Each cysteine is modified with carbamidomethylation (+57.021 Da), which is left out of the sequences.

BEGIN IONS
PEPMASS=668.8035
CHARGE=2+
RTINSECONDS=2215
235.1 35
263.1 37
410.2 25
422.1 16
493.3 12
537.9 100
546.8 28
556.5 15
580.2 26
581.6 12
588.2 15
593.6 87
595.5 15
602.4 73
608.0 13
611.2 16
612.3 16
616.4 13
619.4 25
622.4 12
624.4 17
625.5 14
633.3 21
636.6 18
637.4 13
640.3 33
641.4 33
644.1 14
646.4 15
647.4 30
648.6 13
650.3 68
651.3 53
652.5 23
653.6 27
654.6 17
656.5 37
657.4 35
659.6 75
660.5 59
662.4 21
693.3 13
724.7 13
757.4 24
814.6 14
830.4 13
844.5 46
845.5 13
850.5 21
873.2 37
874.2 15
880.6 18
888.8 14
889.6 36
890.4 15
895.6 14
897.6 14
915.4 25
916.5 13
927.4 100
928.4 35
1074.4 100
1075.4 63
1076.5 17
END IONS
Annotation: 235.1 -> a_2, 263.1 -> b_2, 410.2 -> b_3, 422.1 -> y_3, 493.3 -> y_4, 537.9 -> y_9²⁺, 580.2 -> y_5, 602.4 -> b_10²⁺, 619.4 -> y_10²⁺, 659.6 -> precursor-H2O²⁺, 693.3 -> y_6, 757.4 -> b_6, 830.4 -> y_7, 844.5 -> b_7, 845.5 -> b_7+i, 915.4 -> b_8, 916.5 -> b_8+i, 927.4 -> y_8, 928.4 -> y_8+i, 1074.4 -> y_9
Top hit: VYFPHLSACQD (prob. 99%)
Modified residues: only the fixed ones; Monoisotopic mass: 1335.5918 Da; Mass error: +0.5 ppm; Cleavages seen: 9 of 10; Neutral mass: 1335.592 Da

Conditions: Conditions of this sample: run type: standard; material: synthetic tryptic peptide pool. Spectra were recorded on Orbitrap Fusion ETD using CID fragmentation. Expect fragment mass errors of up to 0.5 m/z. The sample consists of synthetic peptides.